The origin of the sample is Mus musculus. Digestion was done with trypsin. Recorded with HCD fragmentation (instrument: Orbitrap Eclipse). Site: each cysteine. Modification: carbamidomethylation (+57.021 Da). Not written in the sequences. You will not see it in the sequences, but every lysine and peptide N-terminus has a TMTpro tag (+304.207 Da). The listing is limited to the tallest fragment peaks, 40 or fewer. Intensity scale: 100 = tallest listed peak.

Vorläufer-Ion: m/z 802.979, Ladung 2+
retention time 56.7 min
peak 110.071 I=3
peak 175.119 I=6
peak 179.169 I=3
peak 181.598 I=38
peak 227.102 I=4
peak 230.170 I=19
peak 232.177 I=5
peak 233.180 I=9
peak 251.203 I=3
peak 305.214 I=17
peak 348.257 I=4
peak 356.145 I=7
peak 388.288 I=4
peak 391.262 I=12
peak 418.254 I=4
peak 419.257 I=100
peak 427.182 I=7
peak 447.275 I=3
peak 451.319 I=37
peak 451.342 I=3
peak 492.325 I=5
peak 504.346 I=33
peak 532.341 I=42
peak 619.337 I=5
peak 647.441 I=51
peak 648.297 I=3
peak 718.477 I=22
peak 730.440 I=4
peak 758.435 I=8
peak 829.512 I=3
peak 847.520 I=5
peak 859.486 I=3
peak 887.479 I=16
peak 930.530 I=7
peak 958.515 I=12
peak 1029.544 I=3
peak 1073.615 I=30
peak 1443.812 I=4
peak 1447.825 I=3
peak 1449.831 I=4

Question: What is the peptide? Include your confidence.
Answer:
* NIPEEAPVK | confident

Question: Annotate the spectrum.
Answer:
- 419.26: b(1)+
- 647.44: y(3)+
- 532.34: b(2)+
- 451.32: y(1)+
- 504.35: a(2)+
- 1073.62: y(7)+
- 718.48: y(4)+
- 305.21: whole tag
- 887.48: b(5)+
- 958.52: b(6)+
- 391.26: a(1)+
- 758.44: b(4)+
- 356.15: int PEE
- 427.18: int PEEA
- 847.52: y(5)+
- 227.10: int PE
- 730.44: a(4)+
- 859.49: a(5)+
- 829.51: y(5)-H2O+